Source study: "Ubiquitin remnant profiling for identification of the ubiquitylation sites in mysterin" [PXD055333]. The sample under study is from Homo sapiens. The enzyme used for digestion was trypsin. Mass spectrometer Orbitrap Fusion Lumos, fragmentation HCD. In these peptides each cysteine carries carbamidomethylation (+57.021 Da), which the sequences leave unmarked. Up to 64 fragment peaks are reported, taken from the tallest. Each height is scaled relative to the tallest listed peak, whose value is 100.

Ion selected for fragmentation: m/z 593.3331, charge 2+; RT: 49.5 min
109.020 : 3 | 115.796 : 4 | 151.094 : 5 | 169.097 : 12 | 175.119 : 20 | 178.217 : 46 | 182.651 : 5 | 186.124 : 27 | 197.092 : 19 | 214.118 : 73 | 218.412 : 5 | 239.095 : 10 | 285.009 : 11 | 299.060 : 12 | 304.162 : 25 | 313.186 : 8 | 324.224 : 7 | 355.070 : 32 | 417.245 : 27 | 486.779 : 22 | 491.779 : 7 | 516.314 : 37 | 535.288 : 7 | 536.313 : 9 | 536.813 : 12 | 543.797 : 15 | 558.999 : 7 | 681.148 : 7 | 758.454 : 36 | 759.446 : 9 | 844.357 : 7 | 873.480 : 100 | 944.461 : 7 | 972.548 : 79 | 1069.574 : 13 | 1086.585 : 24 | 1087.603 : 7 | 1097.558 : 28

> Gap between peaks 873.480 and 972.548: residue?
The difference is 99.068, which corresponds to valine (V), residue mass 99.068.

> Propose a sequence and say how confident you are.
VNVDK(+114.04)VLER
Certainty: very strong

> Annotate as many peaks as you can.
873.480 [y6], 972.548 [y7], 214.118 [b2], 516.314 [y4], 758.454 [y5], 186.124 [a2], 417.245 [y3], 304.162 [y2], 1086.585 [y8], 486.779 [y7++], 175.119 [y1], 197.092 [b2-NH3], 543.797 [y8++], 1069.574 [y8-NH3], 313.186 [b3], 535.288 [y8-NH3++]

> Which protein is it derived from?
Vesicle-associated membrane protein 1 (VAMP1, P23763), residues 50 to 58; number of other genes with the same peptide: 2.

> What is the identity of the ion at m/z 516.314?
m/z 516.314: y4, the last 4 residues (VLER), charge 1+.

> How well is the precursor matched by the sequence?
Using the theoretical m/z of 593.3329, one obtains an error of +0.3 ppm.